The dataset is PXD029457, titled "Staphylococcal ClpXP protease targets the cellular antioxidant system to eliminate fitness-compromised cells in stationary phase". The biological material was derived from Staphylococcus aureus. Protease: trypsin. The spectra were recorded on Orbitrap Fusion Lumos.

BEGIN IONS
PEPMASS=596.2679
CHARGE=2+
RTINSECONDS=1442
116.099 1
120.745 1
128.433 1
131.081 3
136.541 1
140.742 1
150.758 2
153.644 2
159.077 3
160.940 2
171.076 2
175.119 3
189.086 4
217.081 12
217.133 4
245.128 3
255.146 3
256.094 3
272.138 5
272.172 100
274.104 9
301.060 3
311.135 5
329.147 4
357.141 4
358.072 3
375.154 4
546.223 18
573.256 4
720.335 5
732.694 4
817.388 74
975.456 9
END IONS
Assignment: TDGTPFEGDPR
Certainty: high
Molecular formula: C50H74N14O20
Share of listed intensity explained: 88%
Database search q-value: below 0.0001
Measured neutral mass: 1190.521 Da
Order taken from the database: T1-D2, E7-D9
Marked peaks: internal-GT-CO = 131.081, internal-GT = 159.077, y_1 = 175.119, a_2 = 189.086, b_2 = 217.081, internal-PF-CO = 217.133, internal-PF = 245.128, y_2-NH3 = 255.146, b_3-H2O = 256.094, y_2 = 272.172, b_3 = 274.104, b_4-H2O = 357.141, b_4 = 375.154, internal-PFEGD = 546.223, y_5 = 573.256, y_6 = 720.335, y_7 = 817.388, y_9 = 975.456